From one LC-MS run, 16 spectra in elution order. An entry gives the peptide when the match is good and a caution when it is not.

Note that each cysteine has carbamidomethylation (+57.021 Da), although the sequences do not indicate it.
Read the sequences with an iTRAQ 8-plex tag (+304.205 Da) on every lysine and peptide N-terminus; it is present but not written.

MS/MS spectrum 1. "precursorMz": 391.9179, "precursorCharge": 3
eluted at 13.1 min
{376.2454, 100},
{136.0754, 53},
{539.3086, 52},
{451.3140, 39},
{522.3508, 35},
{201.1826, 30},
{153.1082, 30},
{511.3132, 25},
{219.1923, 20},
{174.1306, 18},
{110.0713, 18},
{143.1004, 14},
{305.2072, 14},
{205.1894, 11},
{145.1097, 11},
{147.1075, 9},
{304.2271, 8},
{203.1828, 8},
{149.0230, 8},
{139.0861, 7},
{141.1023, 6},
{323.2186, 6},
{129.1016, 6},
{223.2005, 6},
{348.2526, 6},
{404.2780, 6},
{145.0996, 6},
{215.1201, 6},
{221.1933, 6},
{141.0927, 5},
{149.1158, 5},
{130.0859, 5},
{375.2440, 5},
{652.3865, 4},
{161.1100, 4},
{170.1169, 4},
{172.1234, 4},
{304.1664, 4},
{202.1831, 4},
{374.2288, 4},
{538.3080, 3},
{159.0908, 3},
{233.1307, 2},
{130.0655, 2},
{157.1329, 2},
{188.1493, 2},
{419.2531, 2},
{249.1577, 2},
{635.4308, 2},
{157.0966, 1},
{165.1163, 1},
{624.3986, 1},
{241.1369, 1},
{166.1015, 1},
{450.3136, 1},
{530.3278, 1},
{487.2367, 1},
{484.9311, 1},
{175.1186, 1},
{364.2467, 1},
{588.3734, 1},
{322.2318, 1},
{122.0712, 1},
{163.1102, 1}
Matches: unknown

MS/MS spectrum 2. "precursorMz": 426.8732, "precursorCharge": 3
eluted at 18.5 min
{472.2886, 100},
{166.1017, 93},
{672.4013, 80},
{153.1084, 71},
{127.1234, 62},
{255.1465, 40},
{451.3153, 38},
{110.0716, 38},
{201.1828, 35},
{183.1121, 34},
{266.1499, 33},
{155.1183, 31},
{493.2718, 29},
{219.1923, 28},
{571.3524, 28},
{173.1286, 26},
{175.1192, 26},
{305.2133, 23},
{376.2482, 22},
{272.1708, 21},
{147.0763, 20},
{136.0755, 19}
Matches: no peptide assigned

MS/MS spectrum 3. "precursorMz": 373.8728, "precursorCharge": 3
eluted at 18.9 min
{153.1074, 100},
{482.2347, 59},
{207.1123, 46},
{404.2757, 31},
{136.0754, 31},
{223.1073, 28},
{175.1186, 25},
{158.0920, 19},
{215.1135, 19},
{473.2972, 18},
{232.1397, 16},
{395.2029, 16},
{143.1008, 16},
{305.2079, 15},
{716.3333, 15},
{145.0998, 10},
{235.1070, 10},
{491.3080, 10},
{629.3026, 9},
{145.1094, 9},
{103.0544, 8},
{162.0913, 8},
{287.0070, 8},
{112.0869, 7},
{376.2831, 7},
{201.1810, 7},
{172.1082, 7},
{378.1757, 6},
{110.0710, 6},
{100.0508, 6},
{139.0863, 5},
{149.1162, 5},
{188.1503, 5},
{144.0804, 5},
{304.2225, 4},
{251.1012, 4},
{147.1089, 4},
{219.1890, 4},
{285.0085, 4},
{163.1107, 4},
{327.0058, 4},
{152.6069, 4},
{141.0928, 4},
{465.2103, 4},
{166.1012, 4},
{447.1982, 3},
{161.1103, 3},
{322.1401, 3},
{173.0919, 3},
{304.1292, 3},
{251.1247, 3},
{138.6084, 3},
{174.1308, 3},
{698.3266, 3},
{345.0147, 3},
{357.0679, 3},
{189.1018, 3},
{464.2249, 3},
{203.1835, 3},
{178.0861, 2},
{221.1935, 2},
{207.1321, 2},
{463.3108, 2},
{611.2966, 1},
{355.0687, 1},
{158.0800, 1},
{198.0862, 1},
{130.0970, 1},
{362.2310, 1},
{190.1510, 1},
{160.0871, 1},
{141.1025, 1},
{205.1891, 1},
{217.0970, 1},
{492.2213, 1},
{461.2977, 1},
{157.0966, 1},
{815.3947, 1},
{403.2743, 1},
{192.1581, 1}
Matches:
1. VSFSYGR: high
Formula: C44[13C]7H78N13[15N]O14; Explained intensity: 56%; Bond coverage: 6 of 6; Protein's organism: Ctenopharyngodon idella
What each peak is: 482.23 is y4 | 207.11 is internal SF-CO | 404.28 is b1 | 136.08 is immonium Y | 223.11 is internal SY-CO | 175.12 is y1 | 158.09 is y1-NH3 | 215.11 is y2-NH3 | 473.30 is b2-H2O | 232.14 is y2 | 395.20 is y3 | 716.33 is y6 | 235.11 is internal SF | 491.31 is b2 | 629.30 is y5 | 112.09 is immonium R-NH3 | 376.28 is a1 | 378.18 is y3-NH3 | 251.10 is internal SY | 465.21 is y4-NH3 | 322.14 is internal SFS | 304.13 is internal SFS-H2O | 698.33 is y6-H2O | 464.22 is y4-H2O | 611.30 is y5-H2O | 217.10 is internal SF-H2O

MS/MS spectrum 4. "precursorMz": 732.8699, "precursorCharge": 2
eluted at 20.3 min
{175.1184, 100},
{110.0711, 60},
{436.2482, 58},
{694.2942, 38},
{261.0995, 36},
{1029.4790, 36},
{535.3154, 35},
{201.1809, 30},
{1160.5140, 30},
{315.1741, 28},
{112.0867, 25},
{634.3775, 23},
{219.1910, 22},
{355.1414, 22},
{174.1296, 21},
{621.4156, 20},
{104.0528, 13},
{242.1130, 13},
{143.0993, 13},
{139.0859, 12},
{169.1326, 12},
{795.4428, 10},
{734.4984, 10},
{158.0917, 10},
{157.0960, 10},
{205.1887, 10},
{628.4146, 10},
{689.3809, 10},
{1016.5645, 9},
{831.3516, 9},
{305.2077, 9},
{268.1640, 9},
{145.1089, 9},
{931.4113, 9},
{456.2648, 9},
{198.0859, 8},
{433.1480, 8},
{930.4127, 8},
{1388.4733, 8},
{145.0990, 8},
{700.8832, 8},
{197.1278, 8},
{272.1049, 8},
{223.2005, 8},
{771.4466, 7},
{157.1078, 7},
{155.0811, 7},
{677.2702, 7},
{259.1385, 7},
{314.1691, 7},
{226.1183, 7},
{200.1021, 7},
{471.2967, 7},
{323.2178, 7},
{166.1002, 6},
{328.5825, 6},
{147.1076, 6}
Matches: no peptide assigned

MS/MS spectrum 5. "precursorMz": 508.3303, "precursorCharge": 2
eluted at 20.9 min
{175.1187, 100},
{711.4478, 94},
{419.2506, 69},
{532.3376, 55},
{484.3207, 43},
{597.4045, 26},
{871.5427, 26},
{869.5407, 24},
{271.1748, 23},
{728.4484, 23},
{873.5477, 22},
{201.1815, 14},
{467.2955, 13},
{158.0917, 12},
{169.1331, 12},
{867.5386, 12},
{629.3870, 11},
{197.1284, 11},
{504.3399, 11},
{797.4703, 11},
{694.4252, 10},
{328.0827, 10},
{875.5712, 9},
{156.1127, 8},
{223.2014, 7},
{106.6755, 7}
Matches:
1. GGIPVLR: medium
What each peak is: 175.12 is y1 | 419.25 is b2 | 532.34 is b3 | 484.32 is y4 | 597.40 is y5 | 271.17 is y2-NH3 | 728.45 is b5 | 467.30 is y4-NH3 | 158.09 is y1-NH3 | 169.13 is internal PV-CO | 629.39 is b4 | 197.13 is internal PV | 504.34 is a3

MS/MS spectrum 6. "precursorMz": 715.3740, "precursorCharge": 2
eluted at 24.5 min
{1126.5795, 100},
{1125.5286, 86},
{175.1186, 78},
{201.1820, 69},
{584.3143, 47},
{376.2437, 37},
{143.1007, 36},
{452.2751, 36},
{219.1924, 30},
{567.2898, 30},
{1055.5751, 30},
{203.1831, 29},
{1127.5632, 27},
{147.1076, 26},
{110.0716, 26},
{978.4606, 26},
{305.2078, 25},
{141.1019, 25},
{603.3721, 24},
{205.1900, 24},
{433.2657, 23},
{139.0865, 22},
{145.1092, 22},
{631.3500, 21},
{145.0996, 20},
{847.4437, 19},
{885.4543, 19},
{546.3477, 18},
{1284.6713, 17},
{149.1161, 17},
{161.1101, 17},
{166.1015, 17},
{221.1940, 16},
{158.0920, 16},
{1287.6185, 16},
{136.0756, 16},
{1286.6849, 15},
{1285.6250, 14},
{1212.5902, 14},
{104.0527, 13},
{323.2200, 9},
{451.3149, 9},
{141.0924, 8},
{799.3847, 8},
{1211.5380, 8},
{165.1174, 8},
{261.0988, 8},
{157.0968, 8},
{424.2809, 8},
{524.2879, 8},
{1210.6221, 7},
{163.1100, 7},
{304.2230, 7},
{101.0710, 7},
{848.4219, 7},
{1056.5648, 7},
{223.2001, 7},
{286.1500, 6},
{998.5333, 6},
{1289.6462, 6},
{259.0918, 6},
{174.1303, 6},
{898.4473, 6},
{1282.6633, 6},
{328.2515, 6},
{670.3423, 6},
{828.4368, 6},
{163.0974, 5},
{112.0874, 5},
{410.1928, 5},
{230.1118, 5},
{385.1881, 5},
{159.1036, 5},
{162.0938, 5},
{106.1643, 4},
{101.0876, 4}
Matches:
1. FMSEVQTQR: fairly high
Formula: C54[13C]7H100N17[15N]O19S; Explained intensity: 22%; Bond coverage: 7 of 8; Protein's organism: Ctenopharyngodon idella
What each peak is: 175.12 is y1 | 452.28 is b1 | 1127.56 is b7 | 978.46 is y8 | 305.21 is tag ion | 631.35 is y5 | 847.44 is y7 | 158.09 is y1-NH3 | 104.05 is immonium M | 799.38 is b4 | 424.28 is a1 | 101.07 is immonium Q | 286.15 is y2-NH3 | 898.45 is b5 | 670.34 is b3 | 112.09 is immonium R-NH3

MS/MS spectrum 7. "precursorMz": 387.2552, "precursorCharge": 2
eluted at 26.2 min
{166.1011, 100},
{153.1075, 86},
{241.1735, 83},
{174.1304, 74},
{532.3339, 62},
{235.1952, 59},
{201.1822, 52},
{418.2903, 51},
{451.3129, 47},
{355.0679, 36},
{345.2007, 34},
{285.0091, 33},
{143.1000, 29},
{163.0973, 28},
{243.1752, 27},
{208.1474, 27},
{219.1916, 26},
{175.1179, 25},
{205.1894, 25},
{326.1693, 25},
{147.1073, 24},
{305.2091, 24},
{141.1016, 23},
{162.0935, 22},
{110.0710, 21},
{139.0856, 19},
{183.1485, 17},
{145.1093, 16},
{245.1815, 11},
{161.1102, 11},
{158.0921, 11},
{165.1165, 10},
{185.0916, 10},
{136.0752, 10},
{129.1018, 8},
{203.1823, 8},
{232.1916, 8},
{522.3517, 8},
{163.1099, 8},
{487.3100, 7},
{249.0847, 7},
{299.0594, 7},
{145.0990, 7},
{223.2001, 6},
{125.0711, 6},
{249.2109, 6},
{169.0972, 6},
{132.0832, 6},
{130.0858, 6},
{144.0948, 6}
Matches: no reliable match

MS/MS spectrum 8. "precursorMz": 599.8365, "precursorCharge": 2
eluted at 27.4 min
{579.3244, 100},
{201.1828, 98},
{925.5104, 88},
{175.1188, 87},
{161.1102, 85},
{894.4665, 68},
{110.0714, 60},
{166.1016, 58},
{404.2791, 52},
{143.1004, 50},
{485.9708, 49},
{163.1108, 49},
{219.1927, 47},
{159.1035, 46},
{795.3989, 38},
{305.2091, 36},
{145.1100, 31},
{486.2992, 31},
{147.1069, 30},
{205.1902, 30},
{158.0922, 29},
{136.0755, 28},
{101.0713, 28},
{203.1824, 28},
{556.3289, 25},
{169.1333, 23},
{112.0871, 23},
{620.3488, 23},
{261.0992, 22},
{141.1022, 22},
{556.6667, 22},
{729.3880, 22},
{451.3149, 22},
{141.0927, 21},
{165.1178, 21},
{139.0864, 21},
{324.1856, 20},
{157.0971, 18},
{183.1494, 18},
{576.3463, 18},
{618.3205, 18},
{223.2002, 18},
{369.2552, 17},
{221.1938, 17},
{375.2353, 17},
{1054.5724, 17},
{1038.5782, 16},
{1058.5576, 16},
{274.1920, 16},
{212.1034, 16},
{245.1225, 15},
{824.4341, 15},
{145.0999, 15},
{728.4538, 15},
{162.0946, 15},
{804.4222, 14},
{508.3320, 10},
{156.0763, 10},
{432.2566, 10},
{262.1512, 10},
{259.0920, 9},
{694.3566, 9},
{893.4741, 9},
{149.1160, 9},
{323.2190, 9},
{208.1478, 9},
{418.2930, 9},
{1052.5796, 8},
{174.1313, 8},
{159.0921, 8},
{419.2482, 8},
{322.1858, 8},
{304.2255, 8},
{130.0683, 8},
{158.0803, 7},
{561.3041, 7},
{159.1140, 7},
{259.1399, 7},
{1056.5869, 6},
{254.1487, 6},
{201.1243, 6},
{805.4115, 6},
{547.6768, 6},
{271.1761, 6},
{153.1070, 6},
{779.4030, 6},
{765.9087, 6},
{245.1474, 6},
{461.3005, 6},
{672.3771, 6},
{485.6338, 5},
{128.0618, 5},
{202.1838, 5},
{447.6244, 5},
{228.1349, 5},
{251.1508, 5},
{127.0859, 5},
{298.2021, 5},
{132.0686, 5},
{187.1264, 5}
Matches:
1. ISDFGLSR: fairly high
Formula: C46[13C]7H87N14[15N]O16; Explained intensity: 16%; Bond coverage: 7 of 7
What each peak is: 579.32 is y5 | 175.12 is y1 | 158.09 is y1-NH3 | 112.09 is immonium R-NH3 | 620.35 is b3 | 375.24 is y3 | 245.12 is y2-NH3 | 824.43 is b5 | 432.26 is y4 | 262.15 is y2 | 694.36 is y6 | 418.29 is b1

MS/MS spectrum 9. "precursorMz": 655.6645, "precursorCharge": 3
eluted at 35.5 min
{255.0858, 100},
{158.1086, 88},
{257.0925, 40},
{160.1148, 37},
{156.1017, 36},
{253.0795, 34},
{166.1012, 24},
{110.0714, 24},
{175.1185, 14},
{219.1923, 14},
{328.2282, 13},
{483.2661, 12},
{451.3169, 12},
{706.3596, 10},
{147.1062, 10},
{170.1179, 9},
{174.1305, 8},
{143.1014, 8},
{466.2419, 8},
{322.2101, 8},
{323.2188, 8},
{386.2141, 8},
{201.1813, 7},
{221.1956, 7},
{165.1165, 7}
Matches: no reliable match

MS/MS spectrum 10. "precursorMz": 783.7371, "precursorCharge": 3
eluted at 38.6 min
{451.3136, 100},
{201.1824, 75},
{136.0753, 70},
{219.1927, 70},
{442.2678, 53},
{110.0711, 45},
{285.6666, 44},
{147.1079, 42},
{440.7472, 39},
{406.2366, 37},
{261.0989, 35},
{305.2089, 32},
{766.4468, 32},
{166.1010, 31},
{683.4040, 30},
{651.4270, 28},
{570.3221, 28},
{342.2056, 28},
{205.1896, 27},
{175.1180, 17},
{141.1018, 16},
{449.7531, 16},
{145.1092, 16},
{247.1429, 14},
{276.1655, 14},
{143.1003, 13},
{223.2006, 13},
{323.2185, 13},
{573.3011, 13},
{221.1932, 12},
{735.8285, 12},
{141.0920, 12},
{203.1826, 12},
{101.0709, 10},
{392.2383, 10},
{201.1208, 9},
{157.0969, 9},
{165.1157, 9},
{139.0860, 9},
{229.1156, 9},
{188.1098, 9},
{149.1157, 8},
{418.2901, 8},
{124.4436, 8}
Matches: unknown

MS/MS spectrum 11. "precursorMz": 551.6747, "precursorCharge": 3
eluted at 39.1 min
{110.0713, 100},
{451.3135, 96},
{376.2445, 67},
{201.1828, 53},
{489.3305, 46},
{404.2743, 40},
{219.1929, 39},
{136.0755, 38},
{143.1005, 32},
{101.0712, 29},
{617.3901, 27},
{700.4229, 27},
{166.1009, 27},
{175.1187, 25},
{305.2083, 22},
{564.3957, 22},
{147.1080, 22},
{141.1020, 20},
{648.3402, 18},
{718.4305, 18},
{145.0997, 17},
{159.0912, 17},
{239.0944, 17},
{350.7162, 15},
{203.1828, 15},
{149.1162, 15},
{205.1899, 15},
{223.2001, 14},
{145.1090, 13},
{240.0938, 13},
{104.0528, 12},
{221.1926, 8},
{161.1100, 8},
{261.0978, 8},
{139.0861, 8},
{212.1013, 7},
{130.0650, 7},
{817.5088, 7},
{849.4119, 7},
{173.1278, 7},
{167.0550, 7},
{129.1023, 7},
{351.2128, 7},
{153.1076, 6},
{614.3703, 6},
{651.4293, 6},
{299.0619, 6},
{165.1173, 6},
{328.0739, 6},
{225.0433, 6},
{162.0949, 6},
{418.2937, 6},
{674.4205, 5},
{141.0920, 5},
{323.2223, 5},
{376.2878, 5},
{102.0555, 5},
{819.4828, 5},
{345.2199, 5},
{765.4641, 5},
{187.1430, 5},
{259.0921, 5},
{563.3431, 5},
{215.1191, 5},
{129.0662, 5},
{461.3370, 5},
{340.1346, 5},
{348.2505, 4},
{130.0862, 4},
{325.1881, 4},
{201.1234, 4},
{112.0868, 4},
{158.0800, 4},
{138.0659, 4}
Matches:
1. AIQTVANSLK: high
Formula: C59[13C]14H129N19[15N]2O21; Explained intensity: 33%; Bond coverage: 9 of 9; Protein's organism: Ctenopharyngodon idella
What each peak is: 451.31 is y1 | 376.24 is b1 | 489.33 is b2 | 101.07 is immonium Q | 617.39 is b3 | 700.42 is b4-H2O | 305.21 is tag ion | 564.40 is y2 | 718.43 is b4 | 817.51 is b5 | 651.43 is y3 | 819.48 is y5-NH3 | 765.46 is y4 | 461.34 is a2 | 348.25 is a1

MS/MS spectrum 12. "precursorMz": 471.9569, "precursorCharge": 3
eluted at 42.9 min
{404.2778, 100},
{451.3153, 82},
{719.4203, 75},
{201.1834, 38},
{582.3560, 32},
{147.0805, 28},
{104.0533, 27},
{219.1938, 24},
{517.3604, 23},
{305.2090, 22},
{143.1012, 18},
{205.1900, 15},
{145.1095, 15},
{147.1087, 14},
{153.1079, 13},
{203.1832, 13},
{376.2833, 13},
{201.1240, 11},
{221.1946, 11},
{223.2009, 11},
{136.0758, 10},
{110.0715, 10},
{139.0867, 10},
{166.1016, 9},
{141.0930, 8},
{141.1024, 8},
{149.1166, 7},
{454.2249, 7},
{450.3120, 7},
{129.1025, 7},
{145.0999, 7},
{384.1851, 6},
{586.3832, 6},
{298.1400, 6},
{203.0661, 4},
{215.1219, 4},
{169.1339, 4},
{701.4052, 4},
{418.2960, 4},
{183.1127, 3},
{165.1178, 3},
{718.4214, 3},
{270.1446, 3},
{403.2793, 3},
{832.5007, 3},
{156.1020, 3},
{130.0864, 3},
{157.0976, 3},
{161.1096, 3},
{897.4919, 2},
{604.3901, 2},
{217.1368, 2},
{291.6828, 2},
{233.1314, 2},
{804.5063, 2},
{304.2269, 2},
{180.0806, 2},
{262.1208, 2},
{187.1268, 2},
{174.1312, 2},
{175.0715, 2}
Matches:
1. VISDLMK: fairly high
Formula: C49[13C]14H112N14[15N]2O17S; Explained intensity: 52%; Bond coverage: 6 of 6; Protein's organism: Ctenopharyngodon idella
What each peak is: 404.28 is b1 | 451.32 is y1 | 719.42 is b4 | 582.36 is y2 | 104.05 is immonium M | 517.36 is b2 | 305.21 is tag ion | 376.28 is a1 | 586.38 is b3-H2O | 203.07 is internal SD | 701.41 is b4-H2O | 832.50 is b5 | 897.49 is y5 | 604.39 is b3 | 291.68 is y2^2 | 804.51 is a5 | 175.07 is internal SD-CO

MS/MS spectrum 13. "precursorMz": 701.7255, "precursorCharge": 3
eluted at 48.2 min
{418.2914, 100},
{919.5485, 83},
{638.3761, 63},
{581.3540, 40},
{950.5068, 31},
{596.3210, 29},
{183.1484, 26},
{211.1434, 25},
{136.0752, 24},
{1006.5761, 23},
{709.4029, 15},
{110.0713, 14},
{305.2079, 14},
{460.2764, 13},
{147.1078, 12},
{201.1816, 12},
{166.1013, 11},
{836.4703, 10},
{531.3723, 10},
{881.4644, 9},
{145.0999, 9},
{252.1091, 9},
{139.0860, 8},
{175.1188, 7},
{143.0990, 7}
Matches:
1. LYGPTNFSPIINHVAR: high
Formula: C90[13C]7H151N26[15N]O25; Explained intensity: 87%; Bond coverage: 10 of 15
What each peak is: 418.29 is b1 | 919.55 is y8 | 638.38 is b3 | 581.35 is b2 | 950.51 is b6 | 596.32 is y5 | 183.15 is internal PI-CO | 211.14 is internal PI | 136.08 is immonium Y | 1006.58 is y9 | 709.40 is y6 | 110.07 is immonium H | 305.21 is tag ion | 460.28 is y8^2 | 836.47 is b5 | 252.11 is internal NH | 175.12 is y1

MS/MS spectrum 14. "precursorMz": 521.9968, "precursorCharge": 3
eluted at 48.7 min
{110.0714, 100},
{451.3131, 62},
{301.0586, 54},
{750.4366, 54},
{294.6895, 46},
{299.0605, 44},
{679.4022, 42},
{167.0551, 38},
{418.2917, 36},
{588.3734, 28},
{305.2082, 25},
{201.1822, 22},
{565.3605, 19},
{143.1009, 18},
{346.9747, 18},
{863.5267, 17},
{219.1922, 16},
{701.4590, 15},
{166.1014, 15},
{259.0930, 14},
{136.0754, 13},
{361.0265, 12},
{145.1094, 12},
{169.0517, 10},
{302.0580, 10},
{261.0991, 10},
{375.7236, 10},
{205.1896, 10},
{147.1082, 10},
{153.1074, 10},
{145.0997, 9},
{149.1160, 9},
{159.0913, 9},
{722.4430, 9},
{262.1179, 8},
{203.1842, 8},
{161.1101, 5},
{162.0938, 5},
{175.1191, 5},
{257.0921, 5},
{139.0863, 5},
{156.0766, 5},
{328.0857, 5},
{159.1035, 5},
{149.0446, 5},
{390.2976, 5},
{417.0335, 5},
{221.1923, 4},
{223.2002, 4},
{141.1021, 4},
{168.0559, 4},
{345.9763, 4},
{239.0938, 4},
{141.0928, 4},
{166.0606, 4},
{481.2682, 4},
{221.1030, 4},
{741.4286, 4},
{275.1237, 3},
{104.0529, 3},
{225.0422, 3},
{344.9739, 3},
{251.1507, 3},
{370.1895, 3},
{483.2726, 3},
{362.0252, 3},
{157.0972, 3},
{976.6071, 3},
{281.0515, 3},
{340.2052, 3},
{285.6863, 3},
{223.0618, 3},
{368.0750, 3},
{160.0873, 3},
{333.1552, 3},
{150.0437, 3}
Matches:
1. LFNAIIHK: fairly high
Formula: C60[13C]14H122N18[15N]2O16; Explained intensity: 47%; Bond coverage: 7 of 7
What each peak is: 110.07 is immonium H | 451.31 is y1 | 750.44 is b4 | 294.69 is y2^2 | 679.40 is b3 | 418.29 is b1 | 588.37 is y2 | 305.21 is tag ion | 565.36 is b2 | 863.53 is b5 | 701.46 is y3 | 722.44 is a4 | 262.12 is internal FN | 390.30 is a1 | 976.61 is b6 | 333.16 is internal FNA

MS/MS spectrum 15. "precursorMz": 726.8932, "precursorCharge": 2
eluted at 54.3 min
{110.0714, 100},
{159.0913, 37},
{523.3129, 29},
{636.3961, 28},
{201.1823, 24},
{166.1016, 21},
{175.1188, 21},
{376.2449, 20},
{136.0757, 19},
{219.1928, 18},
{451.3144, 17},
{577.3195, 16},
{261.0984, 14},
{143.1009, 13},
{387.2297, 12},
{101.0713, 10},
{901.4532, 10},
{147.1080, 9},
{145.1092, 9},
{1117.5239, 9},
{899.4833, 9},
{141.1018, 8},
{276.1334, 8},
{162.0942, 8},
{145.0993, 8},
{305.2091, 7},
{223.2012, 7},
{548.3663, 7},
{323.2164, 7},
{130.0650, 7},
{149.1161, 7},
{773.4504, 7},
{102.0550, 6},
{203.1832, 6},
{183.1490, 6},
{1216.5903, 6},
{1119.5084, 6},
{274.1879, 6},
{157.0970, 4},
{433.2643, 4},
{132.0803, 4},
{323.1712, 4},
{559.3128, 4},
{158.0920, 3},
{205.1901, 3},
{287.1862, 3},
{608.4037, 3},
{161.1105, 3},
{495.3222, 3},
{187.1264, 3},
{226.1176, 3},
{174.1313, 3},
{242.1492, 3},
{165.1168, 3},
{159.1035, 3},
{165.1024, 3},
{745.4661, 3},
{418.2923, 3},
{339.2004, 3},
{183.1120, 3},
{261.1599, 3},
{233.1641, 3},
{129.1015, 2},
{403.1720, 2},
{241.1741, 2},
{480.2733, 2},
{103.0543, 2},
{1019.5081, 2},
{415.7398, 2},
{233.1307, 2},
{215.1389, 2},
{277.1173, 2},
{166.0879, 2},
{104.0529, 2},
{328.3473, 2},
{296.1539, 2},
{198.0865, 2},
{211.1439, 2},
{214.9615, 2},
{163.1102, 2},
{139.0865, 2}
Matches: unknown

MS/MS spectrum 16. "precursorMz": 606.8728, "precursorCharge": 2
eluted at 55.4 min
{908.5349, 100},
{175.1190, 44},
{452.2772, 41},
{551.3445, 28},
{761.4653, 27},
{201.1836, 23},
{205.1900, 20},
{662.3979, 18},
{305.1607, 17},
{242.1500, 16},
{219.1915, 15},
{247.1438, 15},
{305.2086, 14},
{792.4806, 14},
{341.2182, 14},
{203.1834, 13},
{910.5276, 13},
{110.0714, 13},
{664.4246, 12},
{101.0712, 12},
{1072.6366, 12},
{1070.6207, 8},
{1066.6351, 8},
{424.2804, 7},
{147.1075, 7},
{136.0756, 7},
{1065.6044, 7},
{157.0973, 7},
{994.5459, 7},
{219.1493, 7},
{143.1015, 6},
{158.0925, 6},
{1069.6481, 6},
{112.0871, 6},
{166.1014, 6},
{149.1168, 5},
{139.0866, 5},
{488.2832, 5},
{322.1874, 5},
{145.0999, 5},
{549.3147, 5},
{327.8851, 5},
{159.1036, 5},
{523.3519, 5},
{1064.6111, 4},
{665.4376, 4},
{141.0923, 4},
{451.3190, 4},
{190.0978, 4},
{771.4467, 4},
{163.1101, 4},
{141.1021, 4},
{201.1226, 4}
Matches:
1. FVLQVFR: fairly high
Formula: C52[13C]7H93N14[15N]O12; Explained intensity: 40%; Bond coverage: 6 of 6; Protein's organism: Ctenopharyngodon idella
What each peak is: 175.12 is y1 | 452.28 is b1 | 551.34 is b2 | 761.47 is y6 | 662.40 is y5 | 305.16 is y2-NH3 | 792.48 is b4 | 341.22 is internal VLQ | 664.42 is b3 | 101.07 is immonium Q | 424.28 is a1 | 158.09 is y1-NH3 | 112.09 is immonium R-NH3 | 488.28 is internal LQVF | 322.19 is y2 | 549.31 is y4 | 523.35 is a2

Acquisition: Proteins were proteolysed with trypsin. Which instrument? Q Exactive.